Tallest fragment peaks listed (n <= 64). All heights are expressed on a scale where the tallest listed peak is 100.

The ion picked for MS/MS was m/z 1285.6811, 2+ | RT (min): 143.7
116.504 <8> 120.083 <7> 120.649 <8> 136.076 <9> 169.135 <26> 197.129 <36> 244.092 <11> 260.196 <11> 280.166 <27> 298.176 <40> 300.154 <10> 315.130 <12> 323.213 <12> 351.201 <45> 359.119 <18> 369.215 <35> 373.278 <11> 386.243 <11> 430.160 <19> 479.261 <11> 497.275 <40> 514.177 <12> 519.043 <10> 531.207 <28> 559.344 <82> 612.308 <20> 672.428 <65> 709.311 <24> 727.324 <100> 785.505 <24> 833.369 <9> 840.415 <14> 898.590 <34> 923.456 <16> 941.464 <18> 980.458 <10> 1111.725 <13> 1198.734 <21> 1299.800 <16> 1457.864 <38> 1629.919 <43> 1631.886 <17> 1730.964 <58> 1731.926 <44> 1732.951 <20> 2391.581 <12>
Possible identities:
1. [Delta:H(2)C(2)]-VATAQDDITGDGTTSNVLIIGELLK	good
Theoretical neutral mass: 2569.3487 Da
From protein: T-complex protein 1 subunit zeta (Cct6a, P80317)
Residues: 80-104
Taxon: Mus musculus
Ions assigned:
116.504 <8>[unassigned] 120.083 <7>[unassigned] 120.649 <8>[unassigned] 136.076 <9>[unassigned] 169.135 <26>[a2] 197.129 <36>[b2] 244.092 <11>[internal-QD] 260.196 <11>[y2] 280.166 <27>[b3-H2O] 298.176 <40>[b3] 300.154 <10>[internal-IGE] 315.130 <12>[internal-AQD] 323.213 <12>[unassigned] 351.201 <45>[b4-H2O] 359.119 <18>[internal-QDD] 369.215 <35>[b4] 373.278 <11>[y3] 386.243 <11>[unassigned] 430.160 <19>[internal-AQDD] 479.261 <11>[b5-H2O] 497.275 <40>[b5] 514.177 <12>[unassigned] 519.043 <10>[unassigned] 531.207 <28>[unassigned] 559.344 <82>[y5] 612.308 <20>[b6] 672.428 <65>[y6] 709.311 <24>[b7-H2O] 727.324 <100>[b7] 785.505 <24>[y7] 833.369 <9>[unassigned] 840.415 <14>[b8] 898.590 <34>[y8] 923.456 <16>[b9-H2O] 941.464 <18>[b9] 980.458 <10>[b10-H2O] 1111.725 <13>[y10] 1198.734 <21>[y11] 1299.800 <16>[y12] 1457.864 <38>[y14] 1629.919 <43>[y16] 1631.886 <17>[unassigned] 1730.964 <58>[y17] 1731.926 <44>[unassigned] 1732.951 <20>[unassigned] 2391.581 <12>[unassigned]

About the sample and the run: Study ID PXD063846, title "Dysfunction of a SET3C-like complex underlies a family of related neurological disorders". The sample material stems from Mus musculus. The sample: strain: Flp-In T-REx 293; material: cells; genotype: TBLR1 knockout; treatment: bait: wild-type TBLR1-mCherry. The protease used was trypsin. MS/MS fragmentation: HCD.